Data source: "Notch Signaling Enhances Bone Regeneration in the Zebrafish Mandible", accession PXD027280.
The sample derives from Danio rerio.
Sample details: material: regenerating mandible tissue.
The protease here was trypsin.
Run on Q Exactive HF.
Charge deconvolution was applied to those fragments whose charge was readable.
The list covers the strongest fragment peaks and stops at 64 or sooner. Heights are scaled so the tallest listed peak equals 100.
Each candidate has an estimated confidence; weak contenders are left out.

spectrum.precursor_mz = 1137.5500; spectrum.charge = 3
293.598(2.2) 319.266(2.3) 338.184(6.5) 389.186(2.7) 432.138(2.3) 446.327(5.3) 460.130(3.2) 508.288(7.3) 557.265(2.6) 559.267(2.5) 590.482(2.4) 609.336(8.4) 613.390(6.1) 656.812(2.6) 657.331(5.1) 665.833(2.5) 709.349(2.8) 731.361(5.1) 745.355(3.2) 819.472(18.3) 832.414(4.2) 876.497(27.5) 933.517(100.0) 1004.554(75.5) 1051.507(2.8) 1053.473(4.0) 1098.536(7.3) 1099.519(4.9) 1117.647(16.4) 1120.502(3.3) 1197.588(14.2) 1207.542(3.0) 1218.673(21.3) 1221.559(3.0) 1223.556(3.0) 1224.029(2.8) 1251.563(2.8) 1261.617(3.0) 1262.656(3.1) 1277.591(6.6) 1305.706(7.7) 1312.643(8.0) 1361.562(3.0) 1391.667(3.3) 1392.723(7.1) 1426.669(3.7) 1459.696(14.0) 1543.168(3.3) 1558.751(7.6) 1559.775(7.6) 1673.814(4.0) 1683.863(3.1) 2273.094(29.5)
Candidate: SILNNGHSFQVDFVDDDNSSTLAGGPITGIYR at M+1
Posterior probability: 95%
Modified residues: none; Calculated monoisotopic mass: 3408.6222 Da; Intensity explained: 71%; Backbone bonds with an ion: 17 of 31; Protein: Carbonic anhydrase (cahz, Q92051); Protein's organism: Danio rerio; Observed mass: 3409.628 Da (M+1 peak)
Matched peaks:
ion	m/z
y2	338.184
y4	508.288
y5	609.336
y7	819.472
y8	876.497
y9	933.517
y10	1004.554
y11	1117.647
y12	1218.673
y13	1305.706
y14	1392.723
b10	1098.536
b11	1197.588
b12	1312.643
b12++	656.812
b13	1459.696
b14	1558.751
b15	1673.814
internal DDNS	432.138
internal DDDN	460.130